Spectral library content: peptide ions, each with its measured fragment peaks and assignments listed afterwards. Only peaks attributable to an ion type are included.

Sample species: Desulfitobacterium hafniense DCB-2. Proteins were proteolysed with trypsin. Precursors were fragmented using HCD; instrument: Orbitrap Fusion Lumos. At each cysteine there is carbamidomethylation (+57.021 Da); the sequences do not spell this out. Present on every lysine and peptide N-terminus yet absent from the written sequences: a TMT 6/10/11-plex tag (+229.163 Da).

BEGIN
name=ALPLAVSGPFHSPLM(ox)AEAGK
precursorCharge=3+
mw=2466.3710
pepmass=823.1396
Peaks
> 997.596 100 y8-CH4SO
> 695.472 96 b5
> 110.072 87 immonium H
> 414.296 74 b2
> 301.210 71 b1
> 230.172 55 tag ion
> 704.419 55 y5
> 794.541 53 b6
> 938.596 49 b8
> 1182.718 49 b10
> 504.339 47 y3
> 433.301 43 y2
> 624.434 42 b4
> 1084.628 39 y9-CH4SO
> 787.459 36 y6-CH4SO
> 633.382 31 y4
> 881.574 28 b7
> 920.585 22 b8-H2O
> 660.895 21 b11^2+ M+1
> 225.100 21 internal HS
> 273.215 20 a1
> 1155.727 19 a10 M+1
> 1154.723 18 a10
> 386.300 18 a2
> 376.279 18 y1
> 1061.595 16 y8
> 900.544 15 y7-CH4SO
> 660.394 15 b11^2+
> 703.910 15 b12^2+
> 282.184 14 internal PLA
> 183.151 12 internal LP-CO
> 1148.628 11 y9
> 1221.687 10 y10-CH4SO
> 667.477 10 a5
> 211.146 10 internal LP
> 155.083 7 internal GP
> 242.116 7 internal SGP
> 851.458 6 y6
> 766.550 6 a6
> 439.212 6 internal GPFH
> 964.535 6 y7
> 1319.782 6 b11
> 596.438 6 a4
> 358.183 5 internal PLM(ox)
END
Assignment confidence: secure, 99%

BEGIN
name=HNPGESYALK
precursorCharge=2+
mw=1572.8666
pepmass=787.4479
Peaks
> 230.172 100 tag ion
> 1093.618 58 y8
> 481.277 40 b2
> 367.233 35 b1
> 376.280 26 y1
> 339.238 24 a1
> 1207.664 16 y9
> 560.402 16 y3
> 489.365 14 y2
> 810.500 13 y5
> 453.282 12 a2
> 723.465 9 y4
> 764.397 9 b5
> 1085.530 9 b8
> 1190.636 7 y9-NH3
> 284.127 7 internal PGE
> 110.072 7 immonium H
> 939.544 6 y6
END
Assignment confidence: secure, 99%

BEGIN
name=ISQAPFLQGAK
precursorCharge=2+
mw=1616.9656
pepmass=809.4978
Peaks
> 230.172 100 tag ion
> 558.350 51 b3
> 989.605 51 y7
> 629.387 37 b4
> 504.339 31 y3
> 430.290 29 b2
> 343.258 25 b1
> 315.262 24 a1
> 530.355 22 a3
> 376.279 21 y1
> 632.398 21 y4
> 447.317 19 y2
> 873.509 17 b6
> 1060.643 14 y8
> 601.392 14 a4
> 540.339 14 b3-H2O
> 245.130 13 internal PF
> 745.483 12 y5
> 986.593 10 b7
> 845.515 9 a6
> 615.372 9 y4-NH3
> 217.135 8 internal PF-CO
> 1275.732 8 y10
> 1171.674 6 b9
> 1114.652 6 b8
> 358.216 5 internal PFL
> 316.168 5 internal APF
> 216.100 5 internal SQ
> 958.601 5 a7
> 892.551 5 y6
> 486.275 5 internal PFLQ
> 120.082 5 immonium F
> 726.439 4 b5
> 402.295 4 a2
> 1188.700 3 y9
> 800.984 3 precursor-NH3^2+
> 169.099 3 internal AP
> 972.580 3 y7-NH3
> 1242.710 3 b10
> 287.137 3 internal SQA
> 614.335 2 internal PFLQGA
END
Assignment confidence: secure, 99%

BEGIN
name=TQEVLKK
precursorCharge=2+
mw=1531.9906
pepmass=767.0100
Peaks
> 230.172 100 tag ion
> 588.324 31 b3
> 687.395 30 b4
> 1157.735 20 b6
> 846.624 19 y3
> 733.542 18 y2
> 376.279 16 y1
> 800.479 15 b5
> 1074.740 15 y5
> 945.692 15 y4
> 560.328 13 a3
> 601.903 10 y6^2+
> 1202.802 10 y6
> 459.281 9 b2
> 758.005 9 precursor-H2O^2+
> 659.401 8 a4
END
Assignment confidence: secure, 99%

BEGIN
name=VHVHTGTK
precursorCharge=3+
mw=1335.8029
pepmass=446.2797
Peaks
> 466.304 100 b2
> 110.072 83 immonium H
> 635.400 44 y4
> 565.373 39 b3
> 534.352 38 y3
> 329.243 38 b1
> 230.173 30 tag ion
> 438.308 18 a2
> 537.378 16 a3
> 301.247 14 a1
> 376.281 13 y1
> 377.729 12 y5-H2O^2+
> 477.330 11 y2
> 237.137 8 internal HV
> 209.142 7 internal HV-CO
> 617.390 7 y4-H2O
> 239.116 6 internal HT
> 772.461 6 y5
> 440.612 5 precursor-H2O^3+ M+1
> 754.450 5 y5-H2O
> 233.655 5 b2^2+
> 440.277 4 precursor-H2O^3+
> 221.106 3 internal HT-H2O
> 351.721 3 b4^2+
> 516.341 2 y3-H2O
> 386.734 2 y5^2+
> 393.240 2 b5-H2O^2+
> 211.121 2 internal HT-CO
> 702.434 2 b4
> 427.264 1 y6-H2O^2+
> 430.756 1 b6^2+
> 481.280 1 b7^2+
> 674.438 1 a4
END
Assignment confidence: secure, 99%